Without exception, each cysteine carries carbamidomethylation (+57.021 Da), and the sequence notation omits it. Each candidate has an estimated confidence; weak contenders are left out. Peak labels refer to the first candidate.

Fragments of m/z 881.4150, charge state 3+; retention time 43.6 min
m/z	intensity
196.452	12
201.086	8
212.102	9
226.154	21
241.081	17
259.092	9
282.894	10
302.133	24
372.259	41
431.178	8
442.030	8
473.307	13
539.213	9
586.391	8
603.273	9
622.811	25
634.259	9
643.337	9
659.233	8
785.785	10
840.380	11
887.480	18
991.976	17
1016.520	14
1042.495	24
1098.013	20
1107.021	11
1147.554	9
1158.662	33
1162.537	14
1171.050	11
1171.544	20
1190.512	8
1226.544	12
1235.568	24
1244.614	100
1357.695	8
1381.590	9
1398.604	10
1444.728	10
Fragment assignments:
mz,ion
372.259,y3
473.307,y4
586.391,y5
887.480,y8
1016.520,y9
1147.554,y10
1244.614,y11
622.811,y11 2+
1357.695,y12
1444.728,y13
991.976,y18 2+
1042.495,y19 2+
1171.050,y21 2+
1235.568,y22 2+
302.133,b3
431.178,b4
1398.604,b13
1098.013,y20-NH3 2+
1162.537,y21-NH3 2+
634.259,b12-H2O 2+
1381.590,b13-NH3
201.086,internal AE
226.154,internal PK
241.081,internal EE-H2O
259.092,internal EE
659.233,internal PMEGED
1171.544,y21 2+ 13C
Rank 1: TAEEQTSEGQHSIPMEGEDITPKK (confidence 0.99)
Modified residues: none
Theoretical neutral mass: 2641.2177 Da
Precursor error: +2.1 ppm
Backbone bonds with an ion: 14 of 23
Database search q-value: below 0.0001
Protein match: peptidylprolyl isomerase (FKBP4, A0A671VNT5)
Position in protein: 2-25
Organism: Sparus aurata
Precursor neutral mass: 2641.223 Da

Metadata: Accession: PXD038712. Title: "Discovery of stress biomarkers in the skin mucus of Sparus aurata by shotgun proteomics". Sample from Sparus aurata. Sample conditions: material: skin mucus; treatment: hypoxia. Digest: trypsin. Instrument = Q Exactive.